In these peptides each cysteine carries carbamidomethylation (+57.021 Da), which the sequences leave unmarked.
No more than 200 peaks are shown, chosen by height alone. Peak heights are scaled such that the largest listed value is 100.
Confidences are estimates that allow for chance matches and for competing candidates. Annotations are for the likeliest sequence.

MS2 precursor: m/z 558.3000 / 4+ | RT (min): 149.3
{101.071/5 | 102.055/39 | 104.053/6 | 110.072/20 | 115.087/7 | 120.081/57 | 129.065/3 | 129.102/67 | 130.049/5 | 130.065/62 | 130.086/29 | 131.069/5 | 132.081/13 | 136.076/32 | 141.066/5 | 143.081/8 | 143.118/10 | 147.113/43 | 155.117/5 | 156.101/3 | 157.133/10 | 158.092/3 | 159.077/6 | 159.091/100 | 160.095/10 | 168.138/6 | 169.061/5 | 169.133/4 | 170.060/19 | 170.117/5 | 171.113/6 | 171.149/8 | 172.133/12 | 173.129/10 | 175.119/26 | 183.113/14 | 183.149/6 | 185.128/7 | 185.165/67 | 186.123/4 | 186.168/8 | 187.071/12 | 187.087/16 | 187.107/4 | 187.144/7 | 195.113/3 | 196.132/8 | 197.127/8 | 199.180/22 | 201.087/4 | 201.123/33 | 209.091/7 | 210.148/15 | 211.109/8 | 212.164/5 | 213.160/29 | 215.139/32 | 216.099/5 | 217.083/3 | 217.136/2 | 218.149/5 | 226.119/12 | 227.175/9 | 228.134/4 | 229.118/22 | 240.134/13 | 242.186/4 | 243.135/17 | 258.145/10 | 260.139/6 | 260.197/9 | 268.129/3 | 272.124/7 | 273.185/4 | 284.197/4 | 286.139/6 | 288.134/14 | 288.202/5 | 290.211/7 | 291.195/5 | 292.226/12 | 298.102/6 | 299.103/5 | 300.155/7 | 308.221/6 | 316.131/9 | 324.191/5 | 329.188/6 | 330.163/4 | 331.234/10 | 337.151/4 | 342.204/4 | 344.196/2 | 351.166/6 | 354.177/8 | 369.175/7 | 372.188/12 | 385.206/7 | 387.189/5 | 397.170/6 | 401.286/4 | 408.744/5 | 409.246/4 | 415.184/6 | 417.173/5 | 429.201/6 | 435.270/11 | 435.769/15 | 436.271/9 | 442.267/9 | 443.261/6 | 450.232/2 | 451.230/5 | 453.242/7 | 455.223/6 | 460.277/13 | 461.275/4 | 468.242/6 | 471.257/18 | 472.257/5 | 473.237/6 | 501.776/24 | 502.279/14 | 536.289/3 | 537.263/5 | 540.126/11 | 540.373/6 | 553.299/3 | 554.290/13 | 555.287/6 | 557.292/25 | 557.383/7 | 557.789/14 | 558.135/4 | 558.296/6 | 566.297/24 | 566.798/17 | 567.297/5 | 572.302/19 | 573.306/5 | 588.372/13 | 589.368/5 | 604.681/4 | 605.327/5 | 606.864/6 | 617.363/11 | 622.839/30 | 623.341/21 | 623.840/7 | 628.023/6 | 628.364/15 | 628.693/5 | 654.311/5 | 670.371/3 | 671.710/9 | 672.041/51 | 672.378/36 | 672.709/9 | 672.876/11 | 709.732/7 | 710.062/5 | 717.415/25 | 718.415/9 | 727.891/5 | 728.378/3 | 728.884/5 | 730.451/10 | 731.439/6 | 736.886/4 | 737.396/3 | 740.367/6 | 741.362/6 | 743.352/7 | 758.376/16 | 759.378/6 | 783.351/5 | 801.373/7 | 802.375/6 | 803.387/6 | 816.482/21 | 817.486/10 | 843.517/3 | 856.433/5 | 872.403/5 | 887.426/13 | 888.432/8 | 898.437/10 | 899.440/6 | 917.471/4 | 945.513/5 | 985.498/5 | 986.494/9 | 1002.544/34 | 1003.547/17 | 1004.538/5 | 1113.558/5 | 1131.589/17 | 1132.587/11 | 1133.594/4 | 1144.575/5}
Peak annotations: {"102.06": "imm(E)", "129.10": "y1-H2O", "130.09": "y1-NH3", "147.11": "y1", "159.09": "imm(W)", "160.10": "imm(W) isotope", "226.12": "b2-NH3", "242.19": "y2-H2O", "260.20": "y2", "268.13": "int(GEV-H2O)", "286.14": "int(GEV)", "300.16": "int(LEG)", "324.19": "int(EVL-H2O)", "331.23": "y3", "342.20": "int(EVL)", "344.20": "a3", "354.18": "b3-H2O", "369.18": "int(EKE-H2O)", "372.19": "b3", "387.19": "int(EKE)", "408.74": "y7++", "409.25": "y7++ isotope", "415.18": "int(EGEV)", "429.20": "int(LEGE)", "442.27": "y4-H2O", "443.26": "a4", "453.24": "b4-H2O", "460.28": "y4", "471.26": "b4", "472.26": "b4 isotope", "501.78": "y9++", "502.28": "y9++ isotope", "554.29": "b5-H2O", "558.30": "precursor++++", "566.30": "y10++", "566.80": "y10++ isotope", "567.30": "y10++ 2nd isotope", "572.30": "b5", "573.31": "b5 isotope", "588.37": "y5", "622.84": "y11++", "623.34": "y11++ isotope", "623.84": "y11++ 2nd isotope", "717.42": "y6", "718.42": "y6 isotope", "727.89": "y13-H2O++", "728.38": "y13-NH3++", "740.37": "b6-H2O", "741.36": "b6-NH3", "758.38": "b6", "759.38": "b6 isotope", "816.48": "y7", "817.49": "y7 isotope", "887.43": "b7", "888.43": "b7 isotope", "986.49": "b8", "1002.54": "y9", "1003.55": "y9 isotope", "1131.59": "y10", "1132.59": "y10 isotope", "1133.59": "y10 2nd isotope"}
Rank 1: NKEVTWEVLEGEVEKEALK - 90%
Elemental formula: C99H160N24O34; Mass error: +8.1 ppm; Intensity explained: 39%; Bond coverage: 15 of 18; Organism: Homo sapiens

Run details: Taxon: Homo sapiens. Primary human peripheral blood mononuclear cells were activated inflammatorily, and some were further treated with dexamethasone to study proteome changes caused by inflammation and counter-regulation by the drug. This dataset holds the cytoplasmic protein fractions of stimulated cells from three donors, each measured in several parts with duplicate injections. The sample: material: peripheral blood mononuclear cells; treatment: inflammatory stimulation; extract: cytoplasmic protein fraction; method: Q Exactive, shotgun LC-MS/MS. Cleaved with trypsin. The fragments were produced by HCD.